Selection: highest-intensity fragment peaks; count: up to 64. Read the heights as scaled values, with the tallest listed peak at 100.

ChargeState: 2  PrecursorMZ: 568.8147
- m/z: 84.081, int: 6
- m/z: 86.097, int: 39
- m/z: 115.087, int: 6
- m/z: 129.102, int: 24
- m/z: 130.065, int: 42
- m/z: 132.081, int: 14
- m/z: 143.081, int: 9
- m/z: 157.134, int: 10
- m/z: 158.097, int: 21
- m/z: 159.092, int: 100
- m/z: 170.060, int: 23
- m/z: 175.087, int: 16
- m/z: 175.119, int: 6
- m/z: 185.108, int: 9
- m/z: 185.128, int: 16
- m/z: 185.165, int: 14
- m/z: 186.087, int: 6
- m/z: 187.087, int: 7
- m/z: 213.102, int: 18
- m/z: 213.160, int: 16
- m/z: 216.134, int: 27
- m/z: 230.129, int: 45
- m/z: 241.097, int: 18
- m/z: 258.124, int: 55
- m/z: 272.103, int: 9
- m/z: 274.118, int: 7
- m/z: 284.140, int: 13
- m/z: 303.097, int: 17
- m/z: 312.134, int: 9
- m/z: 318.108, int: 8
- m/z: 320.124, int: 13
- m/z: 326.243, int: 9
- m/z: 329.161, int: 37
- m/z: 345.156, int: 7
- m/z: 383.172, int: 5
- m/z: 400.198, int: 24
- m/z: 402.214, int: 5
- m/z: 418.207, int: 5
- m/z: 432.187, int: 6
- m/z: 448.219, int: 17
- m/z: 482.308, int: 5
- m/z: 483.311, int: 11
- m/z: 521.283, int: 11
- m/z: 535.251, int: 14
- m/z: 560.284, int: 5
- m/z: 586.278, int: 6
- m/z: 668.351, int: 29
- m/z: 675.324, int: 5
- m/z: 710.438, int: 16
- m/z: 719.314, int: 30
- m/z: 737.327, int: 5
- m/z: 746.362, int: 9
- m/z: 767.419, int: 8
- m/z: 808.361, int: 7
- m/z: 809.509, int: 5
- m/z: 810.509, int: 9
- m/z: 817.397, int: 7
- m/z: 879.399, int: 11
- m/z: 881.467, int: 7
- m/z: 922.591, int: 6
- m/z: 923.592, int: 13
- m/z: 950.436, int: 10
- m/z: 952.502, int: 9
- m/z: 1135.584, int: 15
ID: LAANVFFAQR [good]
Chemical formula: C53H81N15O13 | Error: +0.9 ppm | Intensity explained: 14% | Backbone bonds with an ion: 6 of 9 | Organism: Candidatus Nitrosocaldus | Stretches of unproven order: L1-A2, F7-Q9
Peak labels:
ion	m/z
imm. L/I	86.097
a2	157.134
y1	175.119
b2	185.128
y4	521.283
y5	668.351
y6	767.419
y7	881.467
y8	952.502

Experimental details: The sample is from Candidatus Nitrosocaldus cavascurensis. Sample details: material: cell membrane fraction; medium: freshwater medium with 1 mM ammonium chloride and 1 mM pyruvate; setting: bioreactor batch culture at 68 °C, pH 7.0; extract: n-dodecyl-beta-D-maltoside solubilized membrane proteins, blue-native PAGE gel bands. Cleaved with trypsin. The experiment used Q Exactive HF as its mass spectrometer. Peaks come from MaxQuant's processed lists, in which most multiply charged fragments are given as 1+.